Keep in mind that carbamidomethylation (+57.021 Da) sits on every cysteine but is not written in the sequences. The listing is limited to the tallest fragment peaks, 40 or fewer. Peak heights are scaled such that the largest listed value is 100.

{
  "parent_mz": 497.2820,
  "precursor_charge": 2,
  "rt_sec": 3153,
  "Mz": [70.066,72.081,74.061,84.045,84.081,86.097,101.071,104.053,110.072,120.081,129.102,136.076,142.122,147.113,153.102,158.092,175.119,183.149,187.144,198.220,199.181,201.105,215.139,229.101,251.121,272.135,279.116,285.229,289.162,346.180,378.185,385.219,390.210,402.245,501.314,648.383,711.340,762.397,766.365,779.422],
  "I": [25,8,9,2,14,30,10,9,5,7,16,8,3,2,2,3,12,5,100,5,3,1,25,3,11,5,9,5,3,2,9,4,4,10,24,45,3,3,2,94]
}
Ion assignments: 175.12 (y1), 289.16 (y2), 402.25 (y3), 501.31 (y4), 648.38 (y5), 779.42 (y6), 215.14 (b2), 346.18 (b3), 158.09 (y1-NH3), 272.14 (y2-NH3), 385.22 (y3-NH3), 762.40 (y6-NH3), 74.06 (a1), 187.14 (a2), 251.12 (internal MF-CO), 279.12 (internal MF), 378.19 (internal MFV), 72.08 (Imm-V), 86.10 (Imm-L/I), 104.05 (Imm-M), 120.08 (Imm-F)
Putative peptide: TIMFVINR
Reliability: very high, 99%
Not ruled out: none
Calculated mass: 992.5477 Da | Precursor mass error: +1.7 ppm | Intensity explained: 78% | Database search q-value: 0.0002 | Source protein: Putative nascent polypeptide associated complex alpha subunit (Nac alpha) (G4VGM8) | Protein's organism: Schistosoma mansoni | Precursor neutral mass: 992.549 Da

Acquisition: Derived from Schistosoma mansoni. Recorded for this sample: material: esophageal fragment; time: adult, 45 days after mouse infection. Proteins were proteolysed with trypsin.